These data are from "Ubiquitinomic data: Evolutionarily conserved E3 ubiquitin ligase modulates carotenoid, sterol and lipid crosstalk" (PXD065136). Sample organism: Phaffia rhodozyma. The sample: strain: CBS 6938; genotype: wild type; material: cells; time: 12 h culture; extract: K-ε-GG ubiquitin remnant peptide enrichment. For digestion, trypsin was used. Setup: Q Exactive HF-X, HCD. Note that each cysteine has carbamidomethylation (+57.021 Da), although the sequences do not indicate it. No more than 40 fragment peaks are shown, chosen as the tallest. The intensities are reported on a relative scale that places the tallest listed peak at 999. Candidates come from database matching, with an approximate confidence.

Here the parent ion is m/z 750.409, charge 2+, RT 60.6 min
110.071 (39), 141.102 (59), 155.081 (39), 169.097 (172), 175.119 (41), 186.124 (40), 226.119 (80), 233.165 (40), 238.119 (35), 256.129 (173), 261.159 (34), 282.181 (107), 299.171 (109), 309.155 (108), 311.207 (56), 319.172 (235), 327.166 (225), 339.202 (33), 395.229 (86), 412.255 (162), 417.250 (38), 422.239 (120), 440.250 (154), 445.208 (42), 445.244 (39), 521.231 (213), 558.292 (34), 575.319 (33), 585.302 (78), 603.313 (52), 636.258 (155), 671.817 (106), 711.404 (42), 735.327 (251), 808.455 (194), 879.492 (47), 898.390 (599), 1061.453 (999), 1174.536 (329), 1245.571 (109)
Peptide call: LFSTTAAPPPQIEK [0.90]
Monoisotopic mass: 1498.8031 Da
Explained intensity: 10%
Species: Phaffia rhodozyma
Observed mass: 1498.803 Da
Residues whose order the peaks leave open: L1-F2, S3-A6, P9-K14
Explained peaks: a2 at 233.165; b2 at 261.159; y8^2 at 440.250; b6-H2O at 603.313; y6 at 711.404; y7 at 808.455; y8 at 879.492
Probably co-isolated: TGPALYYVDSDGSR, charge 2, m/z 750.85; its peaks: y1 at 175.119; b3 at 256.129; y3 at 319.172; b4 at 327.166; y5 at 521.231; y6 at 636.258; y7 at 735.327; y8 at 898.390; y9 at 1061.453; y10 at 1174.536; y11 at 1245.571